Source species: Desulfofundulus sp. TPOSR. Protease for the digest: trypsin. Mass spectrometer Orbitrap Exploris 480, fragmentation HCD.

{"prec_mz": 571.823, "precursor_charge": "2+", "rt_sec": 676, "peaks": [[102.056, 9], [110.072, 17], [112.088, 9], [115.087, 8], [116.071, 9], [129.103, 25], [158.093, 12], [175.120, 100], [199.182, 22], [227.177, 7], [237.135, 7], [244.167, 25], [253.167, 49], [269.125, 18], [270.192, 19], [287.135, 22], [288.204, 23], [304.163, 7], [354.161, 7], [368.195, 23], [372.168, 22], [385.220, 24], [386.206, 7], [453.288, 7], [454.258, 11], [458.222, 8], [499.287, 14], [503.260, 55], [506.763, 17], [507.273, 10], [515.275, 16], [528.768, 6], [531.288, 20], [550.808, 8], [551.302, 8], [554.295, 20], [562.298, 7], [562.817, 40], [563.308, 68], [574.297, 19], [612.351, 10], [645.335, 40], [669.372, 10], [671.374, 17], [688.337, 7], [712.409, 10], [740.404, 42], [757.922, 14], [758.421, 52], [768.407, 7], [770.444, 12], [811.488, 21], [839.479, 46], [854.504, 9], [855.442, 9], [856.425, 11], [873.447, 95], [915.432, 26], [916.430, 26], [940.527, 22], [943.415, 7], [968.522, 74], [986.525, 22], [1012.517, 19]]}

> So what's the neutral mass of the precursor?
The m/z less the proton mass (1.00728), all multiplied by 2, is 1141.631 Da.

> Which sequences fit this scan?
LRDINGAVER, high

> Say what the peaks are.
175.120 y1, 873.447 y8, 968.522 b9, 563.308 prec-NH3++, 758.421 y7, 253.167 b2-NH3, 839.479 b8, 740.404 b7, 645.335 y6, 562.817 prec-H2O++, 385.220 b3, 368.195 b3-NH3, 940.527 a9, 287.135 y2-NH3, 811.488 a8, 531.288 y5, 270.192 b2, 1012.517 y9-NH3, 506.763 y9-NH3++, 515.275 y9++, 158.093 y1-NH3, 856.425 y8-NH3, 669.372 b6, 712.409 a7, 612.351 b5, 855.442 y8-H2O, 112.088 imm. R-NH3, 102.056 imm. E, 304.163 y2, 386.206 y3-NH3

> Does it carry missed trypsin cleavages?
Cleavage was missed after R2, for a total of 1.

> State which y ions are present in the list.
y1, y2, y5, y6, y7, y8 and y9.